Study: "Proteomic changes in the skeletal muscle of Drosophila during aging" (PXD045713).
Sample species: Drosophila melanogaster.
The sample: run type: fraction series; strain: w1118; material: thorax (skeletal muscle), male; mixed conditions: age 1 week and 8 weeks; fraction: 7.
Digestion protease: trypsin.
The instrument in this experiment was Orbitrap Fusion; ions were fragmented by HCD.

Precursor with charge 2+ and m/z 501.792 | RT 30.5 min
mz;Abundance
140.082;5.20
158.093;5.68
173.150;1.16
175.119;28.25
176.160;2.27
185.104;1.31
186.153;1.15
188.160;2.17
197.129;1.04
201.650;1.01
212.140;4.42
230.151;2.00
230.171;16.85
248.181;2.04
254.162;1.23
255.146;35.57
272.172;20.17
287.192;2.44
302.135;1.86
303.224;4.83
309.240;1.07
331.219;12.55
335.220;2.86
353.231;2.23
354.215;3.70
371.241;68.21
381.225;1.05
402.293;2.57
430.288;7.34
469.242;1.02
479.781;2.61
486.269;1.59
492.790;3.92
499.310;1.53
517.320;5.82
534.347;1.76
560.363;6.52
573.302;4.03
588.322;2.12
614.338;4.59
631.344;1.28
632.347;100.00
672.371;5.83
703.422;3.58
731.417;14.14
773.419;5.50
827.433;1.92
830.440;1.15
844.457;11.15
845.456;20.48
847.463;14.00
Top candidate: (+229.16)-TVSDVPR
Est. probability: 99%
Modified residues: a TMT 6/10/11-plex tag on the N-terminus; Share of listed intensity explained: 78%; Cleavages seen: 6 of 6; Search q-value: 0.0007; Protein match: Sodium chloride cotransporter 69, isoform E (Ncc69, M9PI37); Position in protein: 861-867; Residues the ladder does not order: none
Interpreted peaks:
ion	m/z
y1	175.12
y2	272.17
y3	371.24
y4	486.27
y5	573.30
y6	672.37
b1	331.22
b2	430.29
b3	517.32
b4	632.35
b5	731.42
y1-NH3	158.09
y2-H2O	254.16
y2-NH3	255.15
y3-H2O	353.23
y3-NH3	354.22
y4-NH3	469.24
b3-H2O	499.31
b4-H2O	614.34
a1	303.22
a2	402.29
a5	703.42
parent-H2O++	492.79
int. VP	197.13
int. VSD	302.14
tag ion	230.17